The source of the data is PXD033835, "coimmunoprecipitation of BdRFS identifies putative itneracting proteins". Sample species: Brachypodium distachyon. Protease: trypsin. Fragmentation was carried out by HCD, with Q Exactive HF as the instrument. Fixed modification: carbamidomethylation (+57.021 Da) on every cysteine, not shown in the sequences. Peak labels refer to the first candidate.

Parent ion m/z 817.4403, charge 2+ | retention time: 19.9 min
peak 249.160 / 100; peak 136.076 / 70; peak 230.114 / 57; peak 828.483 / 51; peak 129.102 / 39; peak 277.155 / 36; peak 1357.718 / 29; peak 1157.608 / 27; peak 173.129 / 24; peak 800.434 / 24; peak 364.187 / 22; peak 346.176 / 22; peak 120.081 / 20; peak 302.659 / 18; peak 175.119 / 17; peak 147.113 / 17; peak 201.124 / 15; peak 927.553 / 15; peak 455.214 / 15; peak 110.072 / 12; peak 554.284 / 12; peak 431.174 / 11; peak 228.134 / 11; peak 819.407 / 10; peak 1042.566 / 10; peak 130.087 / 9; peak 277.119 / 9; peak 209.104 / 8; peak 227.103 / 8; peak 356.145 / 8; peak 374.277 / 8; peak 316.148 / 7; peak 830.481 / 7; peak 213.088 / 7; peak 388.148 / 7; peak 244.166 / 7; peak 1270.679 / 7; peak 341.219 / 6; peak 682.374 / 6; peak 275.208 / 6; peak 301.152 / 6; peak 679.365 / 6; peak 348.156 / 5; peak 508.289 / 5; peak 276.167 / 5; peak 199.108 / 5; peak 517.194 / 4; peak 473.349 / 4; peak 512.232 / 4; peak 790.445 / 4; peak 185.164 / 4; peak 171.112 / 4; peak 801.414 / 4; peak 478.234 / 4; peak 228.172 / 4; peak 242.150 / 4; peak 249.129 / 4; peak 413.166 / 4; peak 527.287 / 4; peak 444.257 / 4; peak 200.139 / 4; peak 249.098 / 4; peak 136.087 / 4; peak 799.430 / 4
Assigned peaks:
147.113 y1
275.208 y2
374.277 y3
473.349 y4
828.483 y7
927.553 y8
1157.608 y10
1270.679 y11
1357.718 y12
679.365 y12²⁺
277.155 b2
364.187 b3
129.102 y1-H2O
130.087 y1-NH3
346.176 b3-H2O
249.160 a2
173.129 internal-IS-CO
199.108 internal-PE-CO
201.124 internal-IS
227.103 internal-PE
228.172 internal-VK
316.148 internal-SID
356.145 internal-PEE
455.214 internal-VPEE
554.284 internal-PEEVV
682.374 internal-PEEVVK
136.076 immonium Y
Top hit: YISIDDVPEEVVKK 0.99
PTMs: none; Formula: C74H120N16O25; Mass error: +3.1 ppm; Explained intensity: 64%; Cleavages seen: 9 of 13; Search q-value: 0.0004; Measured neutral mass: 1632.866 Da